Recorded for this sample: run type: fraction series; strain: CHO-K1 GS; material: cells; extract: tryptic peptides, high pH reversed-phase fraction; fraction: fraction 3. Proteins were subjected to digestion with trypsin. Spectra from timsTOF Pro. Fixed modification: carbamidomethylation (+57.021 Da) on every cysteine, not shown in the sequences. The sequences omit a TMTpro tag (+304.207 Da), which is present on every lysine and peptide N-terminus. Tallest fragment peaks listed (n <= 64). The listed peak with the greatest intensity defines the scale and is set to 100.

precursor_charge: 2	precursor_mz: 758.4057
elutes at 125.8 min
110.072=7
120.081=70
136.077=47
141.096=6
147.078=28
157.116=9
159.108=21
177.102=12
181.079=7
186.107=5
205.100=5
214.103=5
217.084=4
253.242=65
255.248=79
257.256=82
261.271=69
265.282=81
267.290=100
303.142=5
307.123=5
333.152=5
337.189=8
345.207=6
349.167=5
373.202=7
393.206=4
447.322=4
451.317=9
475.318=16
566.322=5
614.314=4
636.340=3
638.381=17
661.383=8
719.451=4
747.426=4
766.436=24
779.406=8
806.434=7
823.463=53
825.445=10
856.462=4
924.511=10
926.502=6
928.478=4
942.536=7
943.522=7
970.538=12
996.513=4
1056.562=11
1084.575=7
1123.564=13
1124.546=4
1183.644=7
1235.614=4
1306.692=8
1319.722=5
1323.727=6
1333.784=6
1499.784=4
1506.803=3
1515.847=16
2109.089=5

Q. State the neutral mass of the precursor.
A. Multiplying (m/z − 1.00728) by 2 gives a neutral mass of 1514.797 Da.

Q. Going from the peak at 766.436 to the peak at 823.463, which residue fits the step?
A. The interval measures 57.027 and matches glycine (G), residue mass 57.021.

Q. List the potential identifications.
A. GLYQGFNVSVQ 0.99

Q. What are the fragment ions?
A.
- y(1), 147.08
- b(2), 475.32
- b(3), 638.38
- b(4), 766.44
- b(5), 823.46
- b(6), 970.54
- b(7), 1084.58
- b(8), 1183.64
- b(5)-17, 806.43
- a(2), 447.32
- a(6), 942.54
- imm F, 120.08
- imm Y, 136.08